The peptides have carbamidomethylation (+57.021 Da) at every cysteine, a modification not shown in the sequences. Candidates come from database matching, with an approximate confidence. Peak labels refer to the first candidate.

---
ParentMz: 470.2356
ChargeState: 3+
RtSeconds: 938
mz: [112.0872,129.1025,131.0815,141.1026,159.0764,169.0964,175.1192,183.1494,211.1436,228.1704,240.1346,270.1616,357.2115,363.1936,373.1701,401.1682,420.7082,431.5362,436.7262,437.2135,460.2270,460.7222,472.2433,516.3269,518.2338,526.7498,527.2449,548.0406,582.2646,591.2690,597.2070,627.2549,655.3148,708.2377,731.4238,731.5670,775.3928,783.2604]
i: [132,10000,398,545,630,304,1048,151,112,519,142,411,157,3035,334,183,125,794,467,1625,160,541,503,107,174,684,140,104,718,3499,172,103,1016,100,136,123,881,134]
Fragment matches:
- 591.2690: y10²⁺
- 363.1936: y6²⁺
- 437.2135: y11³⁺
- 175.1192: y1
- 655.3148: y11²⁺
- 582.2646: y10-H2O²⁺
- 526.7498: y9²⁺
- 460.7222: y8-NH3²⁺
- 228.1704: b2
- 472.2433: b4
- 270.1616: y4²⁺
- 373.1701: int. KED
- 518.2338: y9-NH3²⁺
- 460.2270: y8-H2O²⁺
- 357.2115: b3
- 112.0872: Imm-R-NH3
- 420.7082: y7²⁺
- 211.1436: b2-NH3
Assignment: VKEDPDGEHARR (confidence 99%)
Formula: C57H93N21O21 | Explained intensity: 49% | Bonds covered: 8 of 11 | Neutral mass: 1407.685 Da | Order not fixed by the main ion series: G7-E8, H9-R11

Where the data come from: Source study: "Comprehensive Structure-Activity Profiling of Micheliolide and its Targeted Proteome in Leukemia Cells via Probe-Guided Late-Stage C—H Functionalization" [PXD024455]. The analysed material came from Homo sapiens. Proteins were cut into peptides with trypsin. Acquisition: HCD on Q Exactive Plus.